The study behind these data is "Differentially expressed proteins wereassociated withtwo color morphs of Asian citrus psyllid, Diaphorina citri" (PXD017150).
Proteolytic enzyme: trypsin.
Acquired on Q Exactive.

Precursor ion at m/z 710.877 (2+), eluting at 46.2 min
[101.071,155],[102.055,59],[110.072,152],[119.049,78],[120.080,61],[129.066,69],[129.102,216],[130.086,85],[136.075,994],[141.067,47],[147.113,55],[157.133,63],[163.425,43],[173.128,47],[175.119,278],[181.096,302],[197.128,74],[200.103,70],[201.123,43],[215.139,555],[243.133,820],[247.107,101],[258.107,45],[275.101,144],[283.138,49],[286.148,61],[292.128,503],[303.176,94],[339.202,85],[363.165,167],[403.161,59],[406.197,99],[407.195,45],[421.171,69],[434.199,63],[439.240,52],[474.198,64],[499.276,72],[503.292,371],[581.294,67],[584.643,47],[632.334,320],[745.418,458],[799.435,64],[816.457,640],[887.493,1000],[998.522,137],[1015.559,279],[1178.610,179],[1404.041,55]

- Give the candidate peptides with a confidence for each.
  * LEYQAALESIQR - 0.99

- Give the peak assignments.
  101.071 [imm. Q], 102.055 [imm. E], 136.075 [imm. Y], 173.128 [internal SI-CO], 175.119 [y1+], 200.103 [internal QA], 201.123 [internal SI], 215.139 [a2+], 243.133 [b2+], 286.148 [y2-NH3+], 292.128 [internal YQ], 303.176 [y2+], 363.165 [internal YQA], 403.161 [internal EYQ-H2O], 406.197 [b3+], 421.171 [internal EYQ], 499.276 [y9-H2O++], 503.292 [y4+], 581.294 [y10-NH3++], 632.334 [y5+], 745.418 [y6+], 799.435 [y7-NH3+], 816.457 [y7+], 887.493 [y8+], 998.522 [y9-NH3+], 1015.559 [y9+], 1178.610 [y10+]

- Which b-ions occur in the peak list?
  b2 and b3.